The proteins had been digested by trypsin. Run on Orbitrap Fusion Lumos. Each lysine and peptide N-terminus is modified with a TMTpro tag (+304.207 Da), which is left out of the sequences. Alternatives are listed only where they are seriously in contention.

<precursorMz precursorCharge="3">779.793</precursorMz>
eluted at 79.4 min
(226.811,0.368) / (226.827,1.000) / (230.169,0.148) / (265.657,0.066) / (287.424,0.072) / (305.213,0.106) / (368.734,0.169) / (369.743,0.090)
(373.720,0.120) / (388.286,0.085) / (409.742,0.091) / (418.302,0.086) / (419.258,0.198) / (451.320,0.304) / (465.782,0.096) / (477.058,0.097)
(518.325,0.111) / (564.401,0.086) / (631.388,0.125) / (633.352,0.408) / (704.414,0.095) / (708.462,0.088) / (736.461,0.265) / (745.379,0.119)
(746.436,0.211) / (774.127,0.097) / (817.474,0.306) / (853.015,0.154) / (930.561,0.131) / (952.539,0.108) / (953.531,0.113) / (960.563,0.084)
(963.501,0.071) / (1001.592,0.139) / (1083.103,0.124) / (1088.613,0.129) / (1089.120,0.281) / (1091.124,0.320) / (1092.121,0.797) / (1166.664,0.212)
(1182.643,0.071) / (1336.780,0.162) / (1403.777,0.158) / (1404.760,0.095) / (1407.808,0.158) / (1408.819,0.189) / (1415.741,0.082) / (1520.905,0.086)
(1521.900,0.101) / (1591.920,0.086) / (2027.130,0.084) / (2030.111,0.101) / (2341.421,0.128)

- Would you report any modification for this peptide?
  No.

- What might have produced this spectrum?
  NVDLALAGITITDERK - firm, 99%

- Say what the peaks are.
  633.352 b3; 817.474 b5; 451.320 y1; 736.461 y3; 1166.664 y7; 746.436 b4; 419.258 b1; 1408.819 y10 isotope; 368.734 y3++; 1336.780 y9; 1407.808 y10; 853.015 y13++; 1001.592 b7; 930.561 b6; 518.325 b2; 952.539 y5; 305.213 tag ion; 1521.900 y11 isotope; 774.127 p-NH3+++; 704.414 y10++; 1520.905 y11; 1591.920 y12

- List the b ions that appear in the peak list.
  b1, b2, b3, b4, b5, b6 and b7.